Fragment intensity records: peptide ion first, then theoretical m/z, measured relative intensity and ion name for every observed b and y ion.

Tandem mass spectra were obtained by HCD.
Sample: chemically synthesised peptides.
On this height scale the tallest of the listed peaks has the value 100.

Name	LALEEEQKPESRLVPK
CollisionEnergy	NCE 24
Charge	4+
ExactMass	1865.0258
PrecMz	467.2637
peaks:
185.128 [16][b2+] 244.166 [3][y2+] 350.229 [5][y6++]
463.277 [4][y8++] 480.600 [4][y12+++] 523.614 [11][y13+++]
561.309 [100][y14+++] 584.988 [58][y15+++] 591.354 [2][y10++]
655.875 [3][y11++] 720.396 [14][y12++] 784.918 [12][y13++]

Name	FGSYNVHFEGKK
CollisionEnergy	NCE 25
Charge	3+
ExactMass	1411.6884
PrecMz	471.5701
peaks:
147.113 [5][y1+] 205.097 [14][b2+] 292.129 [2][b3+]
332.229 [3][y3+] 373.203 [2][y6++] 422.737 [1][y7++]
461.272 [2][y4+] 479.759 [6][y8++] 561.291 [12][y9++]
604.807 [47][y10++] 608.340 [5][y5+] 633.317 [100][y11++]
745.399 [7][y6+] 805.363 [1][b7+] 844.468 [2][y7+]
958.510 [2][y8+]

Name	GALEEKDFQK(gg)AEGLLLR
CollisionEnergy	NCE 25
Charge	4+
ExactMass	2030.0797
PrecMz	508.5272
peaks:
129.066 [23][b2+] 175.119 [16][y1+] 201.147 [10][y3++]
242.150 [18][b3+] 288.203 [37][y2+] 372.182 [5][b7++]
401.287 [57][y3+] 507.309 [14][y8++] 514.371 [10][y4+]
554.305 [6][y13+++] 571.393 [54][y5+] 597.320 [60][y14+++]
628.330 [6][b6+] 635.014 [100][y15+++] 700.435 [40][y6+]
743.357 [7][b7+] 759.365 [12][b13++] 771.472 [26][y7+]
830.954 [15][y13++] 890.425 [17][b8+] 895.476 [10][y14++]